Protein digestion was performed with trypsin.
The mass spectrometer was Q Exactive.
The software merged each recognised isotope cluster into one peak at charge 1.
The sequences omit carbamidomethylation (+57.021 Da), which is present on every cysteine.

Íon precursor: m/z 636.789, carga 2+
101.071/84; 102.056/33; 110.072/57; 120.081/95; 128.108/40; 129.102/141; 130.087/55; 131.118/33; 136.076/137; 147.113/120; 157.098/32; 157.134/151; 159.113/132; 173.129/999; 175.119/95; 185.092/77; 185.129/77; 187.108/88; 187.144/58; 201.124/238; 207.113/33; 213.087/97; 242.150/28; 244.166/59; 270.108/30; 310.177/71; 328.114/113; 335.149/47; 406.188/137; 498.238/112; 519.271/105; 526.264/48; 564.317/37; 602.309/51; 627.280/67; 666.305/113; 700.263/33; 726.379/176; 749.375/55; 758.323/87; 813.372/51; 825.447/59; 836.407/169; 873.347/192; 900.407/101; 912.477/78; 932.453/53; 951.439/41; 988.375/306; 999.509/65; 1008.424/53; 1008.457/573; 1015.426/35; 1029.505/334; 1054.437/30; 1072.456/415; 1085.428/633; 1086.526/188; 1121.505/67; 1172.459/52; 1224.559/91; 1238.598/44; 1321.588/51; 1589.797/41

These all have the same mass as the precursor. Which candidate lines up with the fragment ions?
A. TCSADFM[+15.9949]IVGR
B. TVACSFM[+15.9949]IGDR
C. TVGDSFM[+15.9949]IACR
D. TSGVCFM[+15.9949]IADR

Choose C, TVGDSFM[+15.9949]IACR. b and y ions matched: 1 for A, 3 for B, 10 for C and 1 for D.

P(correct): 0.99
Peak annotations: {"173.129": "a(2)", "1008.457": "y(9)-64", "1072.456": "y(9)", "201.124": "b(2)", "836.407": "y(7)-64", "406.188": "y(3)", "666.305": "y(5)", "519.271": "y(4)", "900.407": "y(7)", "120.081": "immonium F", "175.119": "y(1)", "749.375": "y(6)-64", "813.372": "y(6)", "602.309": "y(5)-64", "335.149": "y(2)", "951.439": "y(8)-64", "1015.426": "y(8)", "1054.437": "y(9)-18"}